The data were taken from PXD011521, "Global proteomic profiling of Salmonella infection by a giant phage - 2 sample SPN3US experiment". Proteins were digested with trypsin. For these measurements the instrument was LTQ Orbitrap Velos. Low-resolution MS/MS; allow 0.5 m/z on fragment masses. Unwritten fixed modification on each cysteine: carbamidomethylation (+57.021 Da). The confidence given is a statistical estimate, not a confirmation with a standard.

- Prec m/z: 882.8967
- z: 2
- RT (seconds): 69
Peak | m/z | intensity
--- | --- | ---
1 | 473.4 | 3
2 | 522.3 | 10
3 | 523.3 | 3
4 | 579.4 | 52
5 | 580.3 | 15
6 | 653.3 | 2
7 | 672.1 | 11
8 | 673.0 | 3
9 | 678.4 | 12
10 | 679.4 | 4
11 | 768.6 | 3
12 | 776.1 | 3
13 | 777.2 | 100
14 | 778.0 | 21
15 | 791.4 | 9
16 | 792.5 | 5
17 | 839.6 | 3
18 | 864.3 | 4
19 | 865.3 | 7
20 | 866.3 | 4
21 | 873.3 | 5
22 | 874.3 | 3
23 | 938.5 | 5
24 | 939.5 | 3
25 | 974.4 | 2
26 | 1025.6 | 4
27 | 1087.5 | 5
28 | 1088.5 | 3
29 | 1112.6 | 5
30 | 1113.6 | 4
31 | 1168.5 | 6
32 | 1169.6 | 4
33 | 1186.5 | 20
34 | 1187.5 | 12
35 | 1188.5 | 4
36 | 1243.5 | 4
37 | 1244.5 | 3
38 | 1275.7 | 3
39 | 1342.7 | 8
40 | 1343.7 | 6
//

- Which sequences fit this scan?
  #1 AGDMDYSSFLVGPSYR - 0.99

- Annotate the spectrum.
  522.3 y4 | 579.4 y5 | 678.4 y6 | 791.4 y7 | 938.5 y8 | 1025.6 y9 | 1112.6 y10 | 1275.7 y11 | 653.3 b6 | 974.4 b9 | 1087.5 b10 | 1186.5 b11 | 1243.5 b12 | 1168.5 b11-H2O | 523.3 y4 M+1 | 580.3 y5 M+1 | 679.4 y6 M+1 | 792.5 y7 M+1 | 939.5 y8 M+1 | 1088.5 b10 M+1 | 1113.6 y10 M+1 | 1169.6 b11-H2O M+1 | 1187.5 b11 M+1 | 1244.5 b12 M+1

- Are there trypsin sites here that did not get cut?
  Zero missed sites.